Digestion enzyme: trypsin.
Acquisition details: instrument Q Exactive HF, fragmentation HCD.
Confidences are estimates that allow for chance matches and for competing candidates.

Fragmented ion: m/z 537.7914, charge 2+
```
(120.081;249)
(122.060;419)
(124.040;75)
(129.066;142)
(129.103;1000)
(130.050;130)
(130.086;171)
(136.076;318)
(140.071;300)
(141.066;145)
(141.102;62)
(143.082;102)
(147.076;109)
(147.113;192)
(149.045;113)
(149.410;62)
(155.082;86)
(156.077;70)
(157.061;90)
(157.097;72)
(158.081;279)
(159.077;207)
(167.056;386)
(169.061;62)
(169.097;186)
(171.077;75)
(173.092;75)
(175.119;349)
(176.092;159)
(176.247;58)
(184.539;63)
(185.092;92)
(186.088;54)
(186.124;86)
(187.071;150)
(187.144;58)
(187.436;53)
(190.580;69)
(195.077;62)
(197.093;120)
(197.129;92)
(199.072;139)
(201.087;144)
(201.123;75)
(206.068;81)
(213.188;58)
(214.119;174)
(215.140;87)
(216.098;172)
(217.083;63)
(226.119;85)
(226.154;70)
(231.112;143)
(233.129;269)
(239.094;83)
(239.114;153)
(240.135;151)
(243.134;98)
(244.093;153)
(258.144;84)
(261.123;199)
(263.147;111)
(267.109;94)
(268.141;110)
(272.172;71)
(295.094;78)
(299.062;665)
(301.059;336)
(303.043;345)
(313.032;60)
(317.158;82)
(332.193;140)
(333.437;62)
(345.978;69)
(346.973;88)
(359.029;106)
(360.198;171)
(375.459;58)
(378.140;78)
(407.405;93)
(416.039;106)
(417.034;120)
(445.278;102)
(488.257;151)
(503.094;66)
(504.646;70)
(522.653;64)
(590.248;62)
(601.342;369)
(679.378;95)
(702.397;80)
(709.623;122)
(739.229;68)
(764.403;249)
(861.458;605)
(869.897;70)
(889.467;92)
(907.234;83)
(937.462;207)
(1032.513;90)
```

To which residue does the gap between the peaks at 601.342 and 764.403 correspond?
The gap is 163.061, which matches tyrosine (Y), residue mass 163.063.

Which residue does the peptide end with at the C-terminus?
Arginine, i.e. R.

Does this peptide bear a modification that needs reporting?
No.

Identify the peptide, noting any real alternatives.
VNPYLQGQR
Match confidence: 99%

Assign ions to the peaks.
imm(Y) (136.076); y1 (175.119); a2 (186.124); b2-NH3 (197.093); b2 (214.119); y3 (360.198); y4 (488.257); y5 (601.342); y6 (764.403); y7 (861.458)